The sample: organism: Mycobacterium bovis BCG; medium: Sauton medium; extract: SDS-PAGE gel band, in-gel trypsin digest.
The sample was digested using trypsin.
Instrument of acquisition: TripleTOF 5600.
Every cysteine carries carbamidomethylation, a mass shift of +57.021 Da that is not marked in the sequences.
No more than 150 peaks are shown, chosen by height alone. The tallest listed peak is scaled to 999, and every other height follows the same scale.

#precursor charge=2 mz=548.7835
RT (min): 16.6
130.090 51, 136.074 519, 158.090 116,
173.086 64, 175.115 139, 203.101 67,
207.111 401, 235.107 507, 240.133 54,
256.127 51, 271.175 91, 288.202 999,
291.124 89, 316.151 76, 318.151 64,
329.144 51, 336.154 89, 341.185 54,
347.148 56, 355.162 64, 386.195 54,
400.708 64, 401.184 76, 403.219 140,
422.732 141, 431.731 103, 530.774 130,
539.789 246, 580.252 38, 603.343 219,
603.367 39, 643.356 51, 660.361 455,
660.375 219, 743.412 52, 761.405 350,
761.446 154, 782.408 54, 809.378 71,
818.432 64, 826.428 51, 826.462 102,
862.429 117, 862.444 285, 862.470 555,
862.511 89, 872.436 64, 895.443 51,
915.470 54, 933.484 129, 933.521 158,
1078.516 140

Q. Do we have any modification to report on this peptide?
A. No, there is none to report.

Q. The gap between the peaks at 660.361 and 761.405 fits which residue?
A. Difference 101.044, in line with threonine (T) (residue mass 101.048).

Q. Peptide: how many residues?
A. Residues: 10.

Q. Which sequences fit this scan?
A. YATTGSLDIR (prob. 0.99)

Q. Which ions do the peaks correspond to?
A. 136.074 is immonium Y, 158.090 is y(1)-NH3, 175.115 is y(1), 203.101 is int. TT, 207.111 is a(2), 235.107 is b(2), 271.175 is y(2)-NH3, 288.202 is y(2), 316.151 is int. SLD, 336.154 is b(3), 386.195 is y(3)-NH3, 422.732 is y(8)-H2O++, 431.731 is y(8)++, 539.789 is parent-H2O++, 603.343 is y(5), 660.361 is y(6), 743.412 is y(7)-H2O, 761.405 is y(7), 809.378 is b(8), 862.470 is y(8), 915.470 is y(9)-H2O, 933.484 is y(9)